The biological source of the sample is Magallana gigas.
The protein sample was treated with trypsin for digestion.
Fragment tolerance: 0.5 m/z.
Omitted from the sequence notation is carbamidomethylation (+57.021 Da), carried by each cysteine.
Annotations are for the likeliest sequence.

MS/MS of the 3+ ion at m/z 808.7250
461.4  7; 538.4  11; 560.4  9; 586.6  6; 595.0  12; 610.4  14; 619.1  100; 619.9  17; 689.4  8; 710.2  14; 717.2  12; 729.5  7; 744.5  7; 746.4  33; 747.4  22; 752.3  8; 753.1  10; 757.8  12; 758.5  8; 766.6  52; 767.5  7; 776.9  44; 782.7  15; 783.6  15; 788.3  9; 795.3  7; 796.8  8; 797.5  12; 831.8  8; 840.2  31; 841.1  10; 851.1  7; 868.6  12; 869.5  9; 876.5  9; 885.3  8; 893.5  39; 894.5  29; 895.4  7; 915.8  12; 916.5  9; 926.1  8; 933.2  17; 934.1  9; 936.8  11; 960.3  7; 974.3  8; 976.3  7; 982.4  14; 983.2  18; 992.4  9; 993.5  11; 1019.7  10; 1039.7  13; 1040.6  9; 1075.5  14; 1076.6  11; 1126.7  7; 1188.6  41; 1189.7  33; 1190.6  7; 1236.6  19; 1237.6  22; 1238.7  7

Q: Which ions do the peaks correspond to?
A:
461.4	y_4
560.4	y_5 +V
689.4	y_6 +E
746.4	y_7 +G
893.5	y_8 +F
1236.6	y_11 +PFV
619.1	y_11++
1075.5	b_9
538.4	b_9++
1188.6	b_10 +I
595.0	b_10++
717.2	b_12++ +PF
766.6	b_13++ +V
840.2	b_14++ +F
868.6	b_15++ +G
933.2	b_16++ +E
982.4	b_17++ +V
1039.7	b_18++ +N
729.5	y_7-NH3
1076.6	b_9 iso1
1189.7	b_10 iso1

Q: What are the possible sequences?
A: EGHVYLNFDIPFVFGEVNGDR, high

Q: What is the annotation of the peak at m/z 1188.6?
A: m/z 1188.6 is identified as b_10, representing the first 10 residues (EGHVYLNFDI), charge 1+.

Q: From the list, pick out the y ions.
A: y4, y5, y6, y7, y8 and y11.

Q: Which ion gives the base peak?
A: m/z 619.1 corresponds to y_11++, i.e. the last 11 residues (PFVFGEVNGDR), charge 2+.

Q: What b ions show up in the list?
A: b9, b10, b12, b13, b14, b15, b16, b17 and b18.